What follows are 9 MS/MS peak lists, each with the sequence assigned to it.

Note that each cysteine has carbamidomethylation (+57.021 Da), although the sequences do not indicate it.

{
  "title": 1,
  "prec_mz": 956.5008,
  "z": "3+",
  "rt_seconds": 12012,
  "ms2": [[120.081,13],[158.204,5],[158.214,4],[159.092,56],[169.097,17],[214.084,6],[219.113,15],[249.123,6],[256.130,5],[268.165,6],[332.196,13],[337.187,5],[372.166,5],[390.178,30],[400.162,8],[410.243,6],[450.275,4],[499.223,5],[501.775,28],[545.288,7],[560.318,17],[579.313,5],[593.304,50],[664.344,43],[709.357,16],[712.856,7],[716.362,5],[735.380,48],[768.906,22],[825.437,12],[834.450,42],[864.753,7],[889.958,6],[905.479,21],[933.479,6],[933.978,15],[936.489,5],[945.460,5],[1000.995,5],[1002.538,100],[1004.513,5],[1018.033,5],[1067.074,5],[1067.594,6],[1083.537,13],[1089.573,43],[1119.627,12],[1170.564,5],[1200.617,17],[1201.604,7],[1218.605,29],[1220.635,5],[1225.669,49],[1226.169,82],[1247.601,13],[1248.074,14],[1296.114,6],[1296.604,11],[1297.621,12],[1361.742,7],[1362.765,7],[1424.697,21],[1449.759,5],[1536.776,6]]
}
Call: GSSWPGYVRPLPPAAIESPAVAAPAYSR
Confidence: high
Labelled peaks: 159.092 -> imm(W); 169.097 -> int. PA; 214.084 -> b3-H2O; 256.130 -> int. SPA; 268.165 -> int. PAV; 337.187 -> int. PPAA; 400.162 -> b4-H2O; 410.243 -> int. PAVAA; 450.275 -> int. PPAAI; 501.775 -> y10(2+); 545.288 -> y11(2+); 579.313 -> int. PPAAIE; 593.304 -> y5; 664.344 -> y6; 735.380 -> y7; 768.906 -> b15(2+); 825.437 -> b16(2+); 834.450 -> y8; 889.958 -> b17(2+); 905.479 -> y9; 933.479 -> b18(2+); 1002.538 -> y10; 1067.074 -> b21(2+); 1089.573 -> y11; 1200.617 -> b11; 1201.604 -> y12-NH3; 1218.605 -> y12; 1225.669 -> y24(2+); 1226.169 -> y24(2+)+i; 1536.776 -> b15

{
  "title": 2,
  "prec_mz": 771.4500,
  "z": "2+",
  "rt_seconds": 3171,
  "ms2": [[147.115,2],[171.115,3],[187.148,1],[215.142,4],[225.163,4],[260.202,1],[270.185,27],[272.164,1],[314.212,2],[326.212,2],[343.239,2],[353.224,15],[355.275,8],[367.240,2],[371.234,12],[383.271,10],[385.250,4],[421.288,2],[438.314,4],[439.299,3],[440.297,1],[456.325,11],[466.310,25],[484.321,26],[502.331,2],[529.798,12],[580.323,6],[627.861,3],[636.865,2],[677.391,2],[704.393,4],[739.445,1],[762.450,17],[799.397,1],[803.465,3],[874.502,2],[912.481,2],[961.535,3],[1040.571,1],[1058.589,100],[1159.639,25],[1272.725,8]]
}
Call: LGVLTPSAVSDELIK
Confidence: very high
Labelled peaks: 147.115 -> y1; 171.115 -> b2; 187.148 -> int. LT-CO; 215.142 -> int. LT; 260.202 -> y2; 270.185 -> b3; 314.212 -> int. VLT; 355.275 -> y3-H2O; 371.234 -> int. GVLT; 383.271 -> b4; 456.325 -> a5; 466.310 -> b5-H2O; 484.321 -> b5; 502.331 -> y4; 529.798 -> y10(2+); 580.323 -> y11(2+); 627.861 -> y12-H2O(2+); 636.865 -> y12(2+); 677.391 -> y13-H2O(2+); 704.393 -> y6; 739.445 -> b8; 762.450 -> parent-H2O(2+); 803.465 -> y7; 874.502 -> y8; 961.535 -> y9; 1040.571 -> b11; 1058.589 -> y10; 1159.639 -> y11; 1272.725 -> y12

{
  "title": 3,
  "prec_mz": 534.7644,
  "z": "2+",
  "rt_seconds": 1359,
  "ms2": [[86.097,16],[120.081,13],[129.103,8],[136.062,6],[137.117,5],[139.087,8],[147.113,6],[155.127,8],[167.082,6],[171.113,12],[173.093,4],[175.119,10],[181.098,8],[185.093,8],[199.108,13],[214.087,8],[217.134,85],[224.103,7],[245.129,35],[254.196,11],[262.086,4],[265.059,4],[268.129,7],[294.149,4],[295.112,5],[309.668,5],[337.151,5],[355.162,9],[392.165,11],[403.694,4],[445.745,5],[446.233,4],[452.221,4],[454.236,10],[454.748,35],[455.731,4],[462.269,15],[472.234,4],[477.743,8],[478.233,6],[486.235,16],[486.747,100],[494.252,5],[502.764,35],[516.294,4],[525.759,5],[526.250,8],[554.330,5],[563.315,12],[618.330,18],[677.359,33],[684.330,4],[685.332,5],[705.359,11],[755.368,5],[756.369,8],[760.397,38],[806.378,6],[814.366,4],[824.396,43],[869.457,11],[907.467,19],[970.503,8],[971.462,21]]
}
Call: PFM[Oxidation]NTSSLR
Confidence: very high
Labelled peaks: 86.097 -> imm(L/I); 120.081 -> imm(F); 175.119 -> y1; 217.134 -> a2; 245.129 -> b2; 392.165 -> b3; 403.694 -> y7-H2O(2+); 454.236 -> y8-CH4SO(2+); 462.269 -> y4; 486.235 -> y8(2+); 502.764 -> parent-CH4SO(2+); 525.759 -> parent-H2O(2+); 526.250 -> parent-NH3(2+); 563.315 -> y5; 677.359 -> y6; 760.397 -> y7-CH4SO; 806.378 -> y7-H2O; 824.396 -> y7; 907.467 -> y8-CH4SO; 971.462 -> y8

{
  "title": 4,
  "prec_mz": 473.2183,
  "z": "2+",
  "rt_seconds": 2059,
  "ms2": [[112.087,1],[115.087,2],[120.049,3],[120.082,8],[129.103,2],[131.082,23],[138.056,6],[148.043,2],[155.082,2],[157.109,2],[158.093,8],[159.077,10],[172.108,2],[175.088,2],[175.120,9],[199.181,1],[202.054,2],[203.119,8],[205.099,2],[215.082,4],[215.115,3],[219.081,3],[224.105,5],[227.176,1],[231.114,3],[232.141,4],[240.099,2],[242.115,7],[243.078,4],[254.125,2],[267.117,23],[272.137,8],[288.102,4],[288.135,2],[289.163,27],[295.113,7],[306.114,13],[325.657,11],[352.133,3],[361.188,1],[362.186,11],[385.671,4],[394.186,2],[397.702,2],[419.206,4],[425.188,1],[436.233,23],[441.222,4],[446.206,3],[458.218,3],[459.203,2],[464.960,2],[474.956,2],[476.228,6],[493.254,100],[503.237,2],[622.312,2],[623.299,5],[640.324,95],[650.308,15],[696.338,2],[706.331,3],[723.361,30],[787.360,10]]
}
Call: SAM[Oxidation]FGFGGR
Confidence: very high
Labelled peaks: 112.087 -> imm(R-NH3); 120.082 -> imm(F); 131.082 -> a2; 157.109 -> y1-H2O; 158.093 -> y1-NH3; 159.077 -> b2; 175.120 -> y1; 205.099 -> int. FG; 215.115 -> y2-NH3; 219.081 -> int. AM[Oxidation]; 232.141 -> y2; 242.115 -> b3-CH4SO; 267.117 -> int. M[Oxidation]F-CO; 272.137 -> y3-NH3; 288.102 -> b3-H2O; 289.163 -> y3; 295.113 -> int. M[Oxidation]F; 306.114 -> b3; 352.133 -> int. M[Oxidation]FG; 362.186 -> y7-CH4SO(2+); 385.671 -> y7-NH3(2+); 394.186 -> y7(2+); 419.206 -> y4-NH3; 436.233 -> y4; 441.222 -> parent-CH4SO(2+); 446.206 -> b5-CH4SO; 476.228 -> y5-NH3; 493.254 -> y5; 623.299 -> y6-NH3; 640.324 -> y6; 723.361 -> y7-CH4SO; 787.360 -> y7

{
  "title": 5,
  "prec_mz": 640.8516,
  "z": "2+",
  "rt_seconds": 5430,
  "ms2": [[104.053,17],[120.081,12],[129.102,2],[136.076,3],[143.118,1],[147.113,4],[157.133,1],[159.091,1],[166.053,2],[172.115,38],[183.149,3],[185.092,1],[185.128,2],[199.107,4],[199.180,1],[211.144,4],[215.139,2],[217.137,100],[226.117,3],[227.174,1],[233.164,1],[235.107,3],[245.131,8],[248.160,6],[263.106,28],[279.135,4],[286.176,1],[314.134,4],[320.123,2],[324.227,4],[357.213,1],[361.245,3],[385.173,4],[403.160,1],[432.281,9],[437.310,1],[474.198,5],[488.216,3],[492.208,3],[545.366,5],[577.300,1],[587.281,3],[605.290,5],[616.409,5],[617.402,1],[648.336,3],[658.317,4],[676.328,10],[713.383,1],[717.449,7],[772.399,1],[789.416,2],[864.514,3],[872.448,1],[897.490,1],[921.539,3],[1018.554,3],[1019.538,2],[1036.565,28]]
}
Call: MIN[Deamidated]GFTALALTK
Confidence: very high
Labelled peaks: 104.053 -> imm(M); 120.081 -> imm(F); 129.102 -> y1-H2O; 147.113 -> y1; 157.133 -> int. AL-CO; 185.128 -> int. AL; 215.139 -> int. LT; 217.137 -> a2; 245.131 -> b2; 248.160 -> y2; 286.176 -> int. TAL; 320.123 -> int. N[Deamidated]GF; 357.213 -> int. TALA; 361.245 -> y3; 432.281 -> y4; 545.366 -> y5; 717.449 -> y7; 864.514 -> y8; 921.539 -> y9; 1018.554 -> y10-H2O; 1019.538 -> y10-NH3; 1036.565 -> y10

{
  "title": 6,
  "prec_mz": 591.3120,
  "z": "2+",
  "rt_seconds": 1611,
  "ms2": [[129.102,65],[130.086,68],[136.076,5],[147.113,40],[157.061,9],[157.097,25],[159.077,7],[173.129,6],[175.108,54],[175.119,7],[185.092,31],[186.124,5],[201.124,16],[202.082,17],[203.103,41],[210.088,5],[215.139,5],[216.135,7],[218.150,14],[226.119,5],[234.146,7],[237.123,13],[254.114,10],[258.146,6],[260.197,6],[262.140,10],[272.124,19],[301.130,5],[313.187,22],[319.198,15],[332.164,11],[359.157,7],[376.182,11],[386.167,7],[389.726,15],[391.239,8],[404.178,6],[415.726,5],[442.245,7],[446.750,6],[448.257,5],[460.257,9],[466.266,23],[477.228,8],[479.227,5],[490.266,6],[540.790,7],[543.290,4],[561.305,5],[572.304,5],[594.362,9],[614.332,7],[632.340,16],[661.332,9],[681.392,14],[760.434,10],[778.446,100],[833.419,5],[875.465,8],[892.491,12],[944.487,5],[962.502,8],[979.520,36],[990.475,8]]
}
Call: TTSNPSKFTAK
Confidence: very high
Labelled peaks: 129.102 -> y1-H2O; 130.086 -> y1-NH3; 147.113 -> y1; 175.108 -> a2; 185.092 -> b2-H2O; 201.124 -> y2-NH3; 202.082 -> int. SN; 203.103 -> b2; 216.135 -> int. SK; 218.150 -> y2; 262.140 -> a3; 272.124 -> b3-H2O; 313.187 -> int. PSK; 319.198 -> y3; 376.182 -> a4; 386.167 -> b4-H2O; 389.726 -> y7(2+); 404.178 -> b4; 446.750 -> y8(2+); 448.257 -> y4-H2O; 460.257 -> int. PSKF; 466.266 -> y4; 490.266 -> y9(2+); 540.790 -> y10(2+); 561.305 -> int. PSKFT; 594.362 -> y5; 632.340 -> int. PSKFTA; 681.392 -> y6; 760.434 -> y7-H2O; 778.446 -> y7; 875.465 -> y8-NH3; 892.491 -> y8; 962.502 -> y9-NH3; 979.520 -> y9

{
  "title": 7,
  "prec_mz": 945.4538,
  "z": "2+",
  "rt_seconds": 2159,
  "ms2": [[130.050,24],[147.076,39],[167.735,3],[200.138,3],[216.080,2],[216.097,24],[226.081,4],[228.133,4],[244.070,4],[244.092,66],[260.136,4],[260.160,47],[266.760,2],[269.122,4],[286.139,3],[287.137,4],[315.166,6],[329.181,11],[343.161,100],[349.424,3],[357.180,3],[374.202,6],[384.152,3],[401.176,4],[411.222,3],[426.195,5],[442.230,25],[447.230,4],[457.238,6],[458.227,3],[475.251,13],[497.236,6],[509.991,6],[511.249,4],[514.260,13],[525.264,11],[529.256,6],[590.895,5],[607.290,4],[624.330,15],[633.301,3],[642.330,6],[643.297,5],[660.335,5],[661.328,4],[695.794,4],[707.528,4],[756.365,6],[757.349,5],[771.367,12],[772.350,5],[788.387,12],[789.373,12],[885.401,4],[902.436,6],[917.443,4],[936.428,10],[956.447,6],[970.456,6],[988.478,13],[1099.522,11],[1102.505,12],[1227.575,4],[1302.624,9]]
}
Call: NEVVSLM[Oxidation]QANGAGGATNLQ
Confidence: very high
Labelled peaks: 130.050 -> y1-NH3; 147.076 -> y1; 200.138 -> int. NL-CO; 216.097 -> a2; 226.081 -> b2-H2O; 228.133 -> int. NL; 244.092 -> b2; 260.160 -> y2; 269.122 -> int. ATN-H2O; 287.137 -> int. ATN; 315.166 -> a3; 329.181 -> int. TNL; 343.161 -> b3; 357.180 -> y3-NH3; 374.202 -> y3; 442.230 -> b4; 447.230 -> int. VSLM[Oxidation]; 457.238 -> y4-H2O; 458.227 -> y4-NH3; 475.251 -> y4; 511.249 -> b5-H2O; 529.256 -> b5; 624.330 -> b6-H2O; 642.330 -> y7-H2O; 643.297 -> y7-NH3; 660.335 -> y7; 771.367 -> b7-H2O; 772.350 -> b7-NH3; 788.387 -> y9; 789.373 -> b7; 885.401 -> y10-NH3; 902.436 -> y10; 917.443 -> b8; 956.447 -> y11-NH3; 970.456 -> b9-H2O; 988.478 -> b9; 1102.505 -> b10

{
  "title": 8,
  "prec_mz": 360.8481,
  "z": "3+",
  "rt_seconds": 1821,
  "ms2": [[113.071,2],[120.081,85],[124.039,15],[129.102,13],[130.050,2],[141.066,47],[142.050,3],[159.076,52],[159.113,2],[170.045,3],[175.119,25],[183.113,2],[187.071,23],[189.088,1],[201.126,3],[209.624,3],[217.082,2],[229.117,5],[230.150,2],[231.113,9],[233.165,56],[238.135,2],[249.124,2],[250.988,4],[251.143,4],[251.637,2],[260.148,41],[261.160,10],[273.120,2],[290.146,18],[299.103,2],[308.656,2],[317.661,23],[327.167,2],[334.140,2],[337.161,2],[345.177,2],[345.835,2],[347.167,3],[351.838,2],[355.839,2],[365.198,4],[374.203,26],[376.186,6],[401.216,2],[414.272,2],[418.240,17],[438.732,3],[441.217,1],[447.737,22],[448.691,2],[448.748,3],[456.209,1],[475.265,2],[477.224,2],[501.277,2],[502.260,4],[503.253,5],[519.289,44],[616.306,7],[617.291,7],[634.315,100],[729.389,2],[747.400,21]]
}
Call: GEFLDTKDR
Confidence: very high
Labelled peaks: 120.081 -> imm(F); 159.076 -> a2; 175.119 -> y1; 187.071 -> b2; 189.088 -> int. DT-CO; 209.624 -> y3(2+); 217.082 -> int. DT; 229.117 -> int. LD; 230.150 -> int. TK; 233.165 -> int. FL-CO; 251.143 -> y4-H2O(2+); 251.637 -> y4-NH3(2+); 260.148 -> y4(2+); 261.160 -> int. FL; 273.120 -> y2-NH3; 290.146 -> y2; 308.656 -> y5-H2O(2+); 317.661 -> y5(2+); 327.167 -> int. DTK-H2O; 334.140 -> b3; 345.177 -> int. DTK; 365.198 -> y6-H2O(2+); 374.203 -> y6(2+); 376.186 -> int. FLD; 401.216 -> y3-NH3; 418.240 -> y3; 438.732 -> y7-H2O(2+); 447.737 -> y7(2+); 501.277 -> y4-H2O; 502.260 -> y4-NH3; 503.253 -> y8-H2O(2+); 519.289 -> y4; 616.306 -> y5-H2O; 617.291 -> y5-NH3; 634.315 -> y5; 729.389 -> y6-H2O; 747.400 -> y6

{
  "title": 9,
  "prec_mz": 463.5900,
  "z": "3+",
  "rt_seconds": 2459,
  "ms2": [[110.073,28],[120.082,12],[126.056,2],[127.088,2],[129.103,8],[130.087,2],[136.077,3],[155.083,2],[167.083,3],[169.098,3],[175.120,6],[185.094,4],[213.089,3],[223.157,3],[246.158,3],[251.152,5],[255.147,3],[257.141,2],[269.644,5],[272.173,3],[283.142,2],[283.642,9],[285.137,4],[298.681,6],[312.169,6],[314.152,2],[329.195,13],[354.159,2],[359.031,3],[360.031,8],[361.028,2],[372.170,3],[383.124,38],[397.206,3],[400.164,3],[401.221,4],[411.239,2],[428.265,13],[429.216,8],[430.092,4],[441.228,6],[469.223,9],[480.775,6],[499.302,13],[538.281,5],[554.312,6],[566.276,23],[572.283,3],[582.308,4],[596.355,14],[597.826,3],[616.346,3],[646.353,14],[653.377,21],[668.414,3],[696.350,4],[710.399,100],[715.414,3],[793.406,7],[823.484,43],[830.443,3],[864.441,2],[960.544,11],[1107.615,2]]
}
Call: PPSFHLGGPAVGPR
Confidence: very high
Labelled peaks: 110.073 -> imm(H); 120.082 -> imm(F); 127.088 -> int. GP-CO; 155.083 -> int. GP; 167.083 -> int. PS-H2O; 169.098 -> int. PA; 175.120 -> y1; 185.094 -> int. PS; 223.157 -> int. HL-CO; 251.152 -> int. HL; 255.147 -> y2-NH3; 257.141 -> int. FH-CO; 272.173 -> y2; 283.142 -> int. GGPA; 283.642 -> b5(2+); 285.137 -> int. FH; 298.681 -> y6(2+); 312.169 -> y3-NH3; 329.195 -> y3; 354.159 -> int. SFH-H2O; 372.170 -> int. SFH; 397.206 -> b8(2+); 401.221 -> a4; 411.239 -> y4-NH3; 428.265 -> y4; 429.216 -> b4; 469.223 -> int. PSFH; 480.775 -> y10(2+); 499.302 -> y5; 538.281 -> a5; 554.312 -> y11(2+); 566.276 -> b5; 582.308 -> int. PSFHL; 596.355 -> y6; 597.826 -> y12(2+); 646.353 -> y13(2+); 653.377 -> y7; 710.399 -> y8; 793.406 -> b8; 823.484 -> y9; 960.544 -> y10; 1107.615 -> y11

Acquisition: The origin of the sample is Homo sapiens. Ions fragmented via HCD.